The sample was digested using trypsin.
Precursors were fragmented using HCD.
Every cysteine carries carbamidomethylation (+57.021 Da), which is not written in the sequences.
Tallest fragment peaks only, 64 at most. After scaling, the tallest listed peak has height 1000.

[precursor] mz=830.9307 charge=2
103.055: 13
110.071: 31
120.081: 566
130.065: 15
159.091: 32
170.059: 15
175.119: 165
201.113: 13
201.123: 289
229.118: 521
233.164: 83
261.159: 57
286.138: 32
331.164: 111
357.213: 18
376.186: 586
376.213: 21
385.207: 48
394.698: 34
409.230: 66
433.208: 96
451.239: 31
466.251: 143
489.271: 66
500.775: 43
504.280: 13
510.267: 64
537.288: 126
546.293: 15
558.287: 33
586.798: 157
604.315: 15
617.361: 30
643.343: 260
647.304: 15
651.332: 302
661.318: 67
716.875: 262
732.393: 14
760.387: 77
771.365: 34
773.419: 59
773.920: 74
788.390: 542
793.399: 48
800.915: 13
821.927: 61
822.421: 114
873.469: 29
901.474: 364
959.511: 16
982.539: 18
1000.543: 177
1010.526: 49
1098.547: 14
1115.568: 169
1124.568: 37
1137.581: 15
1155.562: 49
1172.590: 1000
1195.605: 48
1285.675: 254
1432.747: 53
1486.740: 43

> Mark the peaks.
y(1)	175.119
y(3)	409.230
y(4)	466.251
y(5)	537.288
y(6)	651.332
y(7)	788.390
y(7)(2+)	394.698
y(8)	901.474
y(8)(2+)	451.239
y(9)	1000.543
y(9)(2+)	500.775
y(10)	1115.568
y(10)(2+)	558.287
y(11)	1172.590
y(11)(2+)	586.798
y(12)	1285.675
y(12)(2+)	643.343
y(13)	1432.747
y(13)(2+)	716.875
y(14)(2+)	773.419
b(2)	229.118
b(3)	376.186
b(4)	489.271
b(5)	546.293
b(6)	661.318
b(7)	760.387
b(8)	873.469
b(9)	1010.526
b(10)	1124.568
b(11)	1195.605
b(14)	1486.740
y(7)-17	771.365
y(10)-17	1098.547
y(11)-17	1155.562
a(2)	201.123
a(7)	732.393
a(9)	982.539
precursor-18(2+)	821.927
precursor-17(2+)	822.421
int LF-28	233.164
int LF	261.159
int IGD	286.138
int IGDV	385.207
int FIGD	433.208
immonium H	110.071
immonium F	120.081
y(14)(2+)+i	773.920

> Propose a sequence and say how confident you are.
DLFIGDVIHNAGPHR
Match confidence: 99%

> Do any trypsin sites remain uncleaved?
Missed sites: 0.

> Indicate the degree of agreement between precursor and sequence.
The theoretical value, m/z 830.9313, yields a relative error of -0.8 ppm.